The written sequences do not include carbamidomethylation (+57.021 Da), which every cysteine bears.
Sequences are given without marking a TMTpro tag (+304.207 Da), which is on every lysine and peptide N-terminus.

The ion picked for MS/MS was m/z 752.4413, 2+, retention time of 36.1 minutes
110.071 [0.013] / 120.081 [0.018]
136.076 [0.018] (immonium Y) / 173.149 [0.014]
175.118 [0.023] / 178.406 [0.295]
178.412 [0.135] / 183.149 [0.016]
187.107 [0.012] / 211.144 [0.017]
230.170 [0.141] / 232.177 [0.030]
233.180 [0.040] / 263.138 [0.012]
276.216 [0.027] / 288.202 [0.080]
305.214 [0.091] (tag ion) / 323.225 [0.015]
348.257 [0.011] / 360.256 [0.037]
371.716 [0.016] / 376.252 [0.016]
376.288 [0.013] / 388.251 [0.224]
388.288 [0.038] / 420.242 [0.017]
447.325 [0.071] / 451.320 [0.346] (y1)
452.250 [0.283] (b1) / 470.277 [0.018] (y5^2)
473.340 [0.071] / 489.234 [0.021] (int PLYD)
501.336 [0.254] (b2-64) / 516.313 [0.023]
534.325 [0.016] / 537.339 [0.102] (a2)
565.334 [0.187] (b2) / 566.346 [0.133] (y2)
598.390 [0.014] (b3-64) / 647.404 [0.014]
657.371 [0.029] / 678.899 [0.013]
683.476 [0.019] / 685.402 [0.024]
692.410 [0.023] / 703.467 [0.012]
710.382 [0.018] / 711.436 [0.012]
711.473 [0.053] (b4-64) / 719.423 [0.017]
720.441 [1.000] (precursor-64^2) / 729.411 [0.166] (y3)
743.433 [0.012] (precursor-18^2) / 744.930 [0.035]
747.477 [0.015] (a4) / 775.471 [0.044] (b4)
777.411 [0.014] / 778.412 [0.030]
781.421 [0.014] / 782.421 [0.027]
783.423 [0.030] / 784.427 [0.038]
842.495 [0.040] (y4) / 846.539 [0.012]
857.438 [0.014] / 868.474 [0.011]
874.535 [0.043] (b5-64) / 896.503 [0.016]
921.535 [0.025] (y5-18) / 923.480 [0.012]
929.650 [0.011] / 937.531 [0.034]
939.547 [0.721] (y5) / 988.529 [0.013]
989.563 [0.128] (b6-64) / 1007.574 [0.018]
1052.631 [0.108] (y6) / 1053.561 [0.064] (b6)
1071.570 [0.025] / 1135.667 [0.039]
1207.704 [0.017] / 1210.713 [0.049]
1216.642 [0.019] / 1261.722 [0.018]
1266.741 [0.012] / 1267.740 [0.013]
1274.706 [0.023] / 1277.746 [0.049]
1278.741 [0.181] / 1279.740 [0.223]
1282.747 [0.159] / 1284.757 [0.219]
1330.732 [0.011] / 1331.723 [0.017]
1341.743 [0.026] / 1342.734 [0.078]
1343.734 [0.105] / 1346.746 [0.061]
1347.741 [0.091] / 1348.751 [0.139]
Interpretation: M[Oxidation]IPLYDK (99%)
Modified residues: oxidation on M1
Elemental formula: C57[13C]14H116N10[15N]4O18S
Error: +1.1 ppm
Backbone bonds with an ion: 6 of 6
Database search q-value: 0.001
Specificity: one end was not made by the enzyme
Order not shown by the fragments: none

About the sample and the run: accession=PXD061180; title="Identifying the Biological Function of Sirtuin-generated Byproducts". Organism: Homo sapiens. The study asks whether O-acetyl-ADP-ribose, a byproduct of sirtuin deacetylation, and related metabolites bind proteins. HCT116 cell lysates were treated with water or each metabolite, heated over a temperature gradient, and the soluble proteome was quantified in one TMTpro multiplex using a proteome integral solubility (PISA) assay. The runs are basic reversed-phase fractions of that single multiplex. Conditions of this sample: strain: HCT116; material: cell lysate; extract: soluble fraction after 48-58 °C heat gradient; multiplexed treatments: water control, O-acetyl-ADP-ribose, ADP-ribose, nicotinamide, NAD, AMP (1 mM each). The protein sample was treated with trypsin for digestion. The instrument in this experiment was Orbitrap Fusion Lumos; ions were fragmented by HCD.